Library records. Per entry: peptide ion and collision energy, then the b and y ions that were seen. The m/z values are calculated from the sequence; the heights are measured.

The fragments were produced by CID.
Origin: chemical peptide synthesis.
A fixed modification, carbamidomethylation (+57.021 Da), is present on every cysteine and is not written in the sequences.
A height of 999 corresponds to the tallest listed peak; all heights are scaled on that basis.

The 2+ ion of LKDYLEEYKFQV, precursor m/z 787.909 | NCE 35
242.186	48	b2
246.145	26	y2
357.213	89	b3
393.213	65	y3
407.211	16	y6++
520.277	106	b4
521.308	252	y4
528.274	4	y8++
591.806	19	b9++
633.361	232	b5
665.340	54	b10++
667.319	32	y10++
684.372	317	y5
729.369	999	b11++
731.367	114	y11++
762.403	245	b6
813.414	227	y6
891.446	270	b7
942.457	381	y7
1054.509	395	b8
1055.541	320	y8
1182.604	317	b9
1218.604	210	y9
1329.672	218	b10
1333.631	366	y10
1457.731	7	b11
1461.726	1	y11

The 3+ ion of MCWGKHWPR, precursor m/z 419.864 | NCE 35
175.119	34	y1
229.629	12	y3++
272.172	171	y2
292.078	220	b2
298.159	262	y4++
332.141	23	b5++
362.206	52	y5++
390.717	170	y6++
400.670	136	b6++
458.251	228	y3
478.158	27	b3
483.756	999	y7++
493.710	91	b7++
535.179	28	b4
542.236	17	b8++
563.772	827	y8++
595.310	154	y4
663.274	24	b5
723.405	5	y5
780.426	18	y6
800.333	8	b6
986.412	1	b7

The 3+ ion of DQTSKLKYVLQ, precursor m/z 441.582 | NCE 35
147.076	257	y1
244.093	250	b2
260.160	85	y2
280.637	7	b5++
337.179	7	b6++
345.140	49	b3
359.229	5	y3
382.239	29	y6++
401.227	19	b7++
432.173	76	b4
482.759	11	b8++
489.803	39	y8++
522.292	52	y4
532.293	396	b9++
540.327	655	y9++
560.267	23	b5
588.835	999	b10++
604.356	4	y10++
650.387	16	y5
673.352	28	b6
763.471	8	y6
801.446	4	b7
964.510	2	b8
1063.578	3	b9

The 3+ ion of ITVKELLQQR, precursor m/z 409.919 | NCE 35
152.092	9	y2++
175.119	7	y1
215.139	110	b2
216.122	26	y3++
272.664	22	y4++
286.176	3	b5++
303.178	46	y2
314.207	1	b3
342.718	14	b6++
399.260	85	b7++
431.236	183	y3
442.302	2	b4
457.775	61	y7++
463.289	26	b8++
507.309	999	y8++
527.319	2	b9++
544.320	21	y4
557.833	361	y9++
571.345	7	b5
657.404	3	y5
684.429	66	b6
786.447	6	y6
797.513	16	b7
914.542	1	y7
925.572	1	b8

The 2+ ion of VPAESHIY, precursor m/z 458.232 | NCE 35
182.081	33	y1
197.128	32	b2
260.132	1	y4++
268.166	6	b3
295.165	50	y2
311.153	27	b6++
360.172	11	y6++
367.695	117	b7++
397.208	14	b4
408.698	999	y7++
432.224	3	y3
484.240	2	b5
519.256	28	y4
621.299	179	b6
648.299	27	y5
719.336	151	y6
734.383	52	b7
816.389	71	y7

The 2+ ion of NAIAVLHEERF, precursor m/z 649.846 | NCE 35
186.087	24	b2
299.171	442	b3
322.187	103	y2
359.169	38	y5++
360.214	5	b7++
370.208	250	b4
415.711	87	y6++
451.230	301	y3
465.246	75	y7++
469.277	231	b5
489.256	9	b9++
500.764	301	y8++
557.306	497	y9++
567.307	726	b10++
580.273	345	y4
582.361	96	b6
592.825	139	y10++
717.331	999	y5
719.420	167	b7
830.416	908	y6
848.462	176	b8
929.484	509	y7
977.505	73	b9
1000.521	830	y8
1113.605	96	y9
1133.606	9	b10
1184.642	2	y10

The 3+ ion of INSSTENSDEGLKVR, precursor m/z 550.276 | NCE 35
175.119	3	y1
228.134	107	b2
258.187	2	y4++
274.187	7	y2
286.698	16	y5++
315.166	26	b3
351.219	51	y6++
402.198	12	b4
402.282	12	y3
408.732	6	y7++
452.248	28	y8++
503.246	7	b5
509.270	55	y9++
515.366	10	y4
572.388	7	y5
573.791	79	y10++
624.315	107	y11++
632.289	4	b6
667.831	188	y12++
688.320	4	b13++
701.430	13	y6
711.347	999	y13++
737.855	5	b14++
746.332	5	b7
768.368	294	y14++
816.457	2	y7
833.364	1	b8
903.489	3	y8
948.391	8	b9
1017.532	1	y9
1077.433	1	b10
1146.575	1	y10
1247.539	1	b12
1247.623	1	y11
1334.655	1	y12

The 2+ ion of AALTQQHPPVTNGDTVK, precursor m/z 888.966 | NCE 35
256.166	2	b3
347.229	44	y3
357.213	12	b4
417.222	2	y8++
424.225	4	b8++
462.256	4	y4
485.272	19	b5
514.275	10	y10++
519.277	27	y5
522.285	2	b10++
582.804	5	y11++
613.330	48	b6
629.831	13	b12++
633.320	34	y6
658.341	8	b13++
710.863	11	y13++
715.855	35	b14++
734.368	104	y7
750.389	516	b7
761.386	131	y14++
766.379	32	b15++
817.928	76	y15++
833.436	18	y8
847.442	26	b8
853.447	68	y16++
930.489	76	y9
944.495	2	b9
1027.542	999	y10
1043.563	92	b10
1144.611	21	b11
1164.601	182	y11
1258.654	30	b12
1292.659	20	y12
1315.675	10	b13
1420.718	7	y13
1430.702	81	b14
1521.766	11	y14
1531.750	16	b15
1630.818	27	b16
1634.850	1	y15

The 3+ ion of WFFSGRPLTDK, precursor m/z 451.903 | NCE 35
147.113	15	y1
182.097	1	y3++
238.639	1	y4++
262.140	5	y2
287.166	12	y5++
334.155	96	b2
363.187	6	y3
365.216	4	y6++
391.193	8	b6++
393.727	55	y7++
437.243	331	y8++
439.719	3	b7++
476.271	2	y4
481.223	11	b3
496.261	2	b8++
510.777	999	y9++
546.785	2	b9++
568.255	5	b4
573.324	39	y5
584.311	282	y10++
604.298	95	b10++
625.277	2	b5
729.425	1	y6
781.378	1	b6
786.447	2	y7
873.479	9	y8
878.431	1	b7
1020.547	1	y9

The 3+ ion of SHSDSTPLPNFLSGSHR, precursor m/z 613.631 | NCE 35
175.119	6	y1
200.109	3	y3++
214.082	3	b4++
225.098	205	b2
228.619	17	y4++
257.598	5	b5++
272.135	27	y5++
308.122	3	b6++
312.130	90	b3
312.178	90	y2
328.677	37	y6++
356.648	119	b7++
399.210	72	y3
402.212	44	y7++
413.190	34	b8++
427.157	73	b4
456.231	214	y4
459.233	36	y8++
461.717	38	b9++
507.759	999	y9++
514.189	30	b5
518.738	15	b10++
543.263	564	y5
564.301	16	y10++
592.273	269	b11++
648.815	83	b12++
656.347	257	y6
663.352	34	y12++
706.868	100	y13++
712.290	18	b7
720.841	3	b14++
764.357	210	b15++
764.381	210	y14++
803.416	89	y7
807.897	811	y15++
825.374	618	b8
832.887	40	b16++
876.427	3	y16++
917.459	54	y8
922.427	5	b9
1014.512	308	y9
1036.469	56	b10
1127.596	14	y10
1183.538	17	b11
1224.648	21	y11
1296.622	4	b12

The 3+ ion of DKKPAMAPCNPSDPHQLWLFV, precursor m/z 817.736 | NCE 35
235.142	3	b4++
244.129	9	b2
265.155	59	y2
270.661	5	b5++
372.224	15	b3
378.239	9	y3
420.226	4	b8++
469.277	4	b4
500.241	15	b9++
520.290	8	y8++
540.314	12	b5
557.263	69	b10++
564.318	24	y4
577.803	14	y9++
605.789	26	b11++
621.319	37	y10++
649.305	38	b12++
669.846	69	y11++
671.354	125	b6
706.818	566	b13++
742.392	159	b7
755.345	39	b14++
805.461	25	y6
823.874	10	b15++
839.444	7	b8
855.409	70	y14++
887.904	35	b16++
890.927	26	y15++
944.446	201	b17++
991.966	24	y17++
999.475	38	b9
1037.485	279	b18++
1039.572	230	y8
1040.493	131	y18++
1094.027	999	b19++
1104.540	64	y19++
1113.518	47	b10
1154.599	19	y9
1167.562	175	b20++
1168.588	53	y20++
1210.571	4	b11
1241.631	7	y10
1338.684	35	y11
1412.630	21	b13
1452.727	10	y12

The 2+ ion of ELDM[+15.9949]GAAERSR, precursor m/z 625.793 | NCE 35
175.119	2	y1
243.134	4	b2
262.151	42	y2
309.670	4	y5++
345.188	8	y6++
358.161	15	b3
373.699	18	y7++
418.252	106	y3
447.217	999	y8++
495.221	3	b9++
504.730	69	y9++
505.196	69	b4
547.295	13	y4
561.272	169	y10++
562.218	86	b5
618.332	61	y5
633.255	4	b6
689.369	5	y6
704.292	8	b7
746.390	21	y7
833.335	25	b8
893.426	9	y8
989.436	14	b9
1008.453	48	y9
1076.468	24	b10
1121.537	3	y10

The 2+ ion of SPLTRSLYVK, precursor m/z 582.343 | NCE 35
185.092	10	b2
246.181	131	y2
278.166	5	b5++
298.176	20	b3
305.184	4	y5++
378.224	20	b7++
383.235	8	y6++
399.224	12	b4
409.245	149	y3
433.758	20	y7++
459.756	143	b8++
490.300	74	y8++
509.290	64	b9++
522.329	26	y4
538.827	209	y9++
555.325	119	b5
609.361	55	y5
642.357	39	b6
755.441	275	b7
765.462	59	y6
866.509	143	y7
918.504	815	b8
979.594	90	y8
1017.573	999	b9
1076.646	2	y9